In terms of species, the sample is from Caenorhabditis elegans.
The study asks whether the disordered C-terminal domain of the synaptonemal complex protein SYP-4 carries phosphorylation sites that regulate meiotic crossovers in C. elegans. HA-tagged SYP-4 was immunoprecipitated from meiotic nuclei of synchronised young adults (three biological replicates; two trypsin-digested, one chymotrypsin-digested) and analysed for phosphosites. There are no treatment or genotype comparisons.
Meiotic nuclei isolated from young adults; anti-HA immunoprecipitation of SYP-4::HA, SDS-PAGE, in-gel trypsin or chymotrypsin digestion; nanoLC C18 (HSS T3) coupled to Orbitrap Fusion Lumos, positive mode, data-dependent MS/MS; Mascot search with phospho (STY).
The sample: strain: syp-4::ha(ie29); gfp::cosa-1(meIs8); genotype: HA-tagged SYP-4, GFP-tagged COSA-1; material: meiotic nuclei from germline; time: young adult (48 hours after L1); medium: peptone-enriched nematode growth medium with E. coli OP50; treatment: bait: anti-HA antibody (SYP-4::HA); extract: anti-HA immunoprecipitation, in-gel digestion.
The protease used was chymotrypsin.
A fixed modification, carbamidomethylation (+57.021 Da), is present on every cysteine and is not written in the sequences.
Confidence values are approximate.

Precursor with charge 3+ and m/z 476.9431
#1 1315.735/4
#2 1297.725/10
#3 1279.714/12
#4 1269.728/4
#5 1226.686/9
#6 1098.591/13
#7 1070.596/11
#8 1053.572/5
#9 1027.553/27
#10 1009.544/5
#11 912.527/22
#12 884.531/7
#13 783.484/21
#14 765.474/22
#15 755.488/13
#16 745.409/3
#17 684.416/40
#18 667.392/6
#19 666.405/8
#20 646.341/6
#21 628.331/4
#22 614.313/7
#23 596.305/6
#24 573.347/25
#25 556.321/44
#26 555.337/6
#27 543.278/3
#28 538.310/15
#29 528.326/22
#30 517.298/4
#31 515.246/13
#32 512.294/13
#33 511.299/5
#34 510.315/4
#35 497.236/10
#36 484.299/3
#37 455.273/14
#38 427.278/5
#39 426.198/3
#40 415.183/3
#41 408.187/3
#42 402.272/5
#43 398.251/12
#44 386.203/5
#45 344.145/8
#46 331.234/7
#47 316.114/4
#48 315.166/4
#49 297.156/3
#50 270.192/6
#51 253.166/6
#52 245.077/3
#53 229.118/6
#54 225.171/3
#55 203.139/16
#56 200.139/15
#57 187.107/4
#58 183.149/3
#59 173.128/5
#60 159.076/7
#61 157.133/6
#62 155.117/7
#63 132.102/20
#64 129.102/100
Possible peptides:
- RLQGTKVEDAKAL 99%
Modified residues: none | Formula: C61H109N19O20 | Precursor error: -1.5 ppm | Matched intensity: 66% | Bonds covered: 11 of 12 | Source protein: Succinate--CoA ligase [ADP-forming] subunit beta, mitochondrial (suca-1, P53588)
Fragment ions:
#1 1315.735/4 = unassigned
#2 1297.725/10 = b12
#3 1279.714/12 = b12-H2O
#4 1269.728/4 = a12
#5 1226.686/9 = b11
#6 1098.591/13 = b10
#7 1070.596/11 = a10
#8 1053.572/5 = unassigned
#9 1027.553/27 = b9
#10 1009.544/5 = b9-H2O
#11 912.527/22 = b8
#12 884.531/7 = a8
#13 783.484/21 = b7
#14 765.474/22 = b7-H2O
#15 755.488/13 = a7
#16 745.409/3 = y7
#17 684.416/40 = b6
#18 667.392/6 = b6-NH3
#19 666.405/8 = b6-H2O
#20 646.341/6 = y6
#21 628.331/4 = y6-H2O
#22 614.313/7 = unassigned
#23 596.305/6 = unassigned
#24 573.347/25 = unassigned
#25 556.321/44 = b5
#26 555.337/6 = unassigned
#27 543.278/3 = unassigned
#28 538.310/15 = b5-H2O
#29 528.326/22 = a5
#30 517.298/4 = y5
#31 515.246/13 = unassigned
#32 512.294/13 = unassigned
#33 511.299/5 = unassigned
#34 510.315/4 = unassigned
#35 497.236/10 = unassigned
#36 484.299/3 = unassigned
#37 455.273/14 = b4
#38 427.278/5 = a4
#39 426.198/3 = unassigned
#40 415.183/3 = internal VEDA
#41 408.187/3 = unassigned
#42 402.272/5 = y4
#43 398.251/12 = b3
#44 386.203/5 = internal DAKA
#45 344.145/8 = internal VED
#46 331.234/7 = y3
#47 316.114/4 = internal EDA
#48 315.166/4 = internal DAK
#49 297.156/3 = unassigned
#50 270.192/6 = b2
#51 253.166/6 = b2-NH3
#52 245.077/3 = internal ED
#53 229.118/6 = internal VE
#54 225.171/3 = unassigned
#55 203.139/16 = y2
#56 200.139/15 = internal AK
#57 187.107/4 = unassigned
#58 183.149/3 = unassigned
#59 173.128/5 = unassigned
#60 159.076/7 = internal GT
#61 157.133/6 = unassigned
#62 155.117/7 = unassigned
#63 132.102/20 = y1
#64 129.102/100 = unassigned